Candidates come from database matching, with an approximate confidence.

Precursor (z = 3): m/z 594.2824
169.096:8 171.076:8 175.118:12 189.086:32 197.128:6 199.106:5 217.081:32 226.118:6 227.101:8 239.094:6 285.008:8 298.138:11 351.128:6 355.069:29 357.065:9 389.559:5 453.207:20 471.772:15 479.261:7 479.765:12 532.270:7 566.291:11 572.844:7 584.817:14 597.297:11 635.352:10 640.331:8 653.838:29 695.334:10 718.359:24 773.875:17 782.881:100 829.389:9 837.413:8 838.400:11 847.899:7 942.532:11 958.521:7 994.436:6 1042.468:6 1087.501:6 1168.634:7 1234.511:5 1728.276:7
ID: SEEEIRAEAAELYDR, very strong
Modified residues: none
Chemical formula: C74H117N21O30
Error: -1.2 ppm
Intensity explained: 54%
Cleavages seen: 9 of 14
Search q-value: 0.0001
Protein match: Hydrolase, alpha/beta fold family protein (MSMEG_1352, A0QS51)
Observed mass: 1779.825 Da
Peak labels: 175.12: y1+, 189.09: a2+, 217.08: b2+, 453.21: y3+, 566.29: y4+, 597.30: y10++, 653.84: y11++, 695.33: y5+, 718.36: y12++, 773.88: y13-H2O++, 782.88: y13++, 837.41: y7+, 838.40: y14-H2O++

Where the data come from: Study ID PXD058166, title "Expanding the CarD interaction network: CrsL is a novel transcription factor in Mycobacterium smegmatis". The biological source of the sample is Mycolicibacterium smegmatis. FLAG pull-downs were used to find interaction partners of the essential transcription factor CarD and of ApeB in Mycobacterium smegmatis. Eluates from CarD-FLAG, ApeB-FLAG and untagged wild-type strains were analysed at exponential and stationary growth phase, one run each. The sample: material: cells; genotype: ApeB-FLAG; treatment: anhydrotetracycline induction; dose: 10 ng/mL anhydrotetracycline; time: stationary phase (24 h); medium: Middlebrook 7H9 with 0.2% glycerol and 0.05% Tween 80; extract: anti-FLAG immunoprecipitation eluate. The peptides result from digestion with trypsin. The peptide ions were fragmented by HCD; the mass spectrometer was Orbitrap Fusion Lumos.